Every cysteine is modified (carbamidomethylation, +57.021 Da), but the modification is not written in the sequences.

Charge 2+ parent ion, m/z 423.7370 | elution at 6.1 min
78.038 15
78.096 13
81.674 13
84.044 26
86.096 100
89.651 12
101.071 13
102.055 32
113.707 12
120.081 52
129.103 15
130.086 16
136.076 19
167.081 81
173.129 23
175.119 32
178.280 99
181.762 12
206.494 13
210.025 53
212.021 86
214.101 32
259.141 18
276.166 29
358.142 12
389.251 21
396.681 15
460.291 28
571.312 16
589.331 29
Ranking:
1. EIGSALTR (confidence 35%)
2. KEEALTR (confidence 35%)
The fragments do not clearly separate these candidates.
Neutral mass: 845.459 Da
Annotation, taking the likeliest candidate:
ion	m/z
E-H2O immonium	84.044
L/I immonium	86.096
a1	102.055
y1	175.119
y2-NH3	259.141
y2	276.166
y3	389.251
y4	460.291
b6	571.312

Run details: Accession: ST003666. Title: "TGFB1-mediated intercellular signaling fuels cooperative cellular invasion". Organism: Homo sapiens. The sample: material: conditioned medium; strain: follower subpopulation. Digestion protease: trypsin. Instrument: Thermo Orbitrap Fusion Lumos Tribrid (fragmentation by HCD).